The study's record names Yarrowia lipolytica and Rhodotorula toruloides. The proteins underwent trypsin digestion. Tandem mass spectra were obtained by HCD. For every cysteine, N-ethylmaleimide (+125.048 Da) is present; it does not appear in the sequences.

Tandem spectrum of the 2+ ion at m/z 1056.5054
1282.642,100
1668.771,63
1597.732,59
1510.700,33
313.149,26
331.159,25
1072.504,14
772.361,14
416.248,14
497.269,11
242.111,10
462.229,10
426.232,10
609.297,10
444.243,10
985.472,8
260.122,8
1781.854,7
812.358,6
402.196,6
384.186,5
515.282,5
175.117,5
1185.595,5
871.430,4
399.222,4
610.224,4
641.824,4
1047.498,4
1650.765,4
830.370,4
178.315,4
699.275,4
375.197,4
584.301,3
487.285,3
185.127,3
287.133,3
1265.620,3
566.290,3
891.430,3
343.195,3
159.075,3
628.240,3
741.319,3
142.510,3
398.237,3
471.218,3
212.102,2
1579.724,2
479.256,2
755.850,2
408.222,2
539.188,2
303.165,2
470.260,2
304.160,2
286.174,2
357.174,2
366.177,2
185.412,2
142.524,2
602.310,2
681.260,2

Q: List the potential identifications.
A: TGTAIASCPLSNVYFSAER (99%)

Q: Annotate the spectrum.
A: 175.117 y1 | 304.160 y2 | 375.197 y3 | 462.229 y4 | 609.297 y5 | 772.361 y6 | 871.430 y7 | 985.472 y8 | 1072.504 y9 | 1185.595 y10 | 1282.642 y11 | 641.824 y11++ | 1510.700 y12 | 755.850 y12++ | 1597.732 y13 | 1668.771 y14 | 1781.854 y15 | 891.430 y15++ | 159.075 b2 | 260.122 b3 | 331.159 b4 | 444.243 b5 | 515.282 b6 | 602.310 b7 | 830.370 b8 | 1650.765 b15 | 287.133 y2-NH3 | 1265.620 y11-NH3 | 1579.724 y13-H2O | 242.111 b3-H2O | 313.149 b4-H2O | 426.232 b5-H2O | 497.269 b6-H2O | 584.301 b7-H2O | 812.358 b8-H2O | 303.165 a4 | 416.248 a5 | 487.285 a6 | 1047.498 p-H2O++ | 185.127 int AI | 286.174 int TAI | 343.195 int GTAI

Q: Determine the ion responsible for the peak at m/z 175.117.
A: That's y1 at m/z 175.117, in other words the last residue (R), charge 1+.

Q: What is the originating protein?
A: RHTO0S09e07998g1_1 (RHTO0S_09e07998g, A0A061B4J1, Rhodotorula toruloides), residues 302 to 320 (other genes whose proteins hold it: 2).